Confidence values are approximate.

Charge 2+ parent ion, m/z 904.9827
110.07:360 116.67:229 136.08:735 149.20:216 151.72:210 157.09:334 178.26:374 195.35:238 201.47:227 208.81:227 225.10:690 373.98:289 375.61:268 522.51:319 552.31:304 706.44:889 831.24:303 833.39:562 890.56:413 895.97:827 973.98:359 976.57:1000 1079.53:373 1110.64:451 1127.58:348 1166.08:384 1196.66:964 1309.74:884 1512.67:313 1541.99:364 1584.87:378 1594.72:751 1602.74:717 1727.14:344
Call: HSQFIGYPITLYLEK
Match confidence: uncertain
Runners-up: HSQFLGYPITLYLEK (uncertain)
The I/L forms fit the peaks equally well.
Neutral mass: 1807.951 Da
Ion assignments, taking the likeliest candidate: 552.31 -> y_4 | 976.57 -> y_8 | 1196.66 -> y_10 | 1309.74 -> y_11 | 1584.87 -> y_13 | 225.10 -> b_2 | 833.39 -> b_7 | 895.97 -> precursor-H2O++ | 110.07 -> imm. H | 136.08 -> imm. Y

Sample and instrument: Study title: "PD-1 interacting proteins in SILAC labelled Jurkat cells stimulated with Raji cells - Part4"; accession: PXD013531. Taxonomy: Homo sapiens. Recorded for this sample: strain: Jurkat T cells with heavy-labelled Raji B cells; material: PD-1-OST affinity-purified complexes from cell lysate; extract: Strep-Tactin affinity purification. The peptides result from digestion with trypsin. MS/MS acquired on Orbitrap Fusion Lumos. Fragment peaks have been charge-reduced to 1+ wherever their charge could be determined.